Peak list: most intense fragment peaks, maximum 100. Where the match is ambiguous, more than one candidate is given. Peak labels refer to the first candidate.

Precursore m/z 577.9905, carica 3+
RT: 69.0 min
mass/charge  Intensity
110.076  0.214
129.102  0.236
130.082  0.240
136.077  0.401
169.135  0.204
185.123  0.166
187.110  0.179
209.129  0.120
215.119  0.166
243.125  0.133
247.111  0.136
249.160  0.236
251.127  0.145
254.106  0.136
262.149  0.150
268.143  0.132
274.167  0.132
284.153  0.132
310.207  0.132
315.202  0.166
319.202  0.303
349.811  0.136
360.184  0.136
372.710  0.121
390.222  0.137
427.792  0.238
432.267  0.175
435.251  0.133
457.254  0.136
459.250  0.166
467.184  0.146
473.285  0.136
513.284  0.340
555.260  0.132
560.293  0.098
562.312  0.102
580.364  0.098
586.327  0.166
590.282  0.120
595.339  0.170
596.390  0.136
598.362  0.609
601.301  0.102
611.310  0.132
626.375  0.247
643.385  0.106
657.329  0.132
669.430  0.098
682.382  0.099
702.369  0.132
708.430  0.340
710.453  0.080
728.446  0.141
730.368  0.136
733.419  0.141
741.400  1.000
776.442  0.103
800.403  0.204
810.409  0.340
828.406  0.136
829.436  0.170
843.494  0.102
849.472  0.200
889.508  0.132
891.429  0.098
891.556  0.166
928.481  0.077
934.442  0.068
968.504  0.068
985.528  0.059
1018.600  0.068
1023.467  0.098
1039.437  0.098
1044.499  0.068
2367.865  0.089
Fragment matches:
319.202 y3
595.339 y5
708.430 y6
513.284 b5
626.375 b6
741.400 b7
828.406 b8
129.102 y1-18
810.409 b8-18
136.077 imm. Y
Plausible peptides: {"LRGEGLDSPVLYLTAK": "90%"}
Modified residues: none | Elemental formula: C78H130N20O24 | Monoisotopic mass: 1730.9567 Da | Precursor mass error: -4.0 ppm | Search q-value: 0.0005 | Species: Corynebacterium glutamicum

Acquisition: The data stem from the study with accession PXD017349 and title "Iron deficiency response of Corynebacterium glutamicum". The sample was taken from Corynebacterium glutamicum ATCC 13032. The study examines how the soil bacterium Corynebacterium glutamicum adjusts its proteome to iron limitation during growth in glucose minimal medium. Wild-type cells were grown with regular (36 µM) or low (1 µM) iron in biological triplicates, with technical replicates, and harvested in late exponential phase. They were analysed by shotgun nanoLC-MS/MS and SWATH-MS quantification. Sample details: strain: ATCC 13032; genotype: wild type; material: cells; medium: glucose minimal medium; time: late exponential phase; treatment: regular iron; dose: 36 µM iron. Digestion of the proteins employed trypsin. Run on TripleTOF 6600.